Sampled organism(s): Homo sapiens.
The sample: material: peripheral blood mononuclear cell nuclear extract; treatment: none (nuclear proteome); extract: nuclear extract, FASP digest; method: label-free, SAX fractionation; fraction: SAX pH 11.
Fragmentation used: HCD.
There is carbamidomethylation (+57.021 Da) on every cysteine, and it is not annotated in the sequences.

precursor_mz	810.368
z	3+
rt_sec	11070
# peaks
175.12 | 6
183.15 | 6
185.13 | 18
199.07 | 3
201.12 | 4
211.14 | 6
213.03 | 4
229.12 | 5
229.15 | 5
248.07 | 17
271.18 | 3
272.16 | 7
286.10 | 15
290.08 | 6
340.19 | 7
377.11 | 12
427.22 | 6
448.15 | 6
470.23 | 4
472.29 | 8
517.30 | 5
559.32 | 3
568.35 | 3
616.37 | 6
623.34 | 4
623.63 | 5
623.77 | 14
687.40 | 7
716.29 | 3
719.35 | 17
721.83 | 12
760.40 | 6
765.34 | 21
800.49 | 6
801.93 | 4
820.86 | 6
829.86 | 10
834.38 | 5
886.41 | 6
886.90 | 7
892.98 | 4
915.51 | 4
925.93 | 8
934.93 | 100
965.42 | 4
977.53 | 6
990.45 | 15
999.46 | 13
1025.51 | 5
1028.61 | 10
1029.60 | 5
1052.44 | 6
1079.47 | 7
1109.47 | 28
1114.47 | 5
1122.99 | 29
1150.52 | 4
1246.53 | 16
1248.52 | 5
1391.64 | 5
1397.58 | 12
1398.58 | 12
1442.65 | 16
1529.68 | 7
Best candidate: AISCEPLESPVHGSMDCSPSLR
Reliability: confident, 99%
Could also be: none in contention
Molecular formula: C99H161N29O36S3 | Calculated monoisotopic mass: 2428.0821 Da | Explained intensity: 73% | Protein: P-selectin (SELP, P16109) | Location: 383-404 | Organism: Homo sapiens | Neutral mass: 2428.082 Da | Residues the ladder does not order: A1-I2, P10-V11, P19-L21
Fragment annotation:
ion	m/z
y17^2	934.93
y20^2	1122.99
y10	1109.47
y14^2	765.34
b2	185.13
y6	719.35
int(SC)	248.07
y11	1246.53
y13	1442.65
y18-H2O^2	990.45
y11^2	623.77
y18^2	999.46
int(SCE)	377.11
y13^2	721.83
y15^2	829.86
y4	472.29
y17-H2O^2	925.93
y14	1529.68
y19^2	1079.47
b3	272.16
int(EPL)	340.19
int(PLES)	427.22
y15-H2O^2	820.86
y1	175.12
y9	1052.44
int(CE)	290.08
int(PL)	211.14
y16^2	886.41
int(PL-CO)	183.15
y7	834.38
y20-NH3^2	1114.47
int(IS)	201.12
y8	965.42
int(PLESPV)	623.34
y5	559.32
y2-NH3	271.18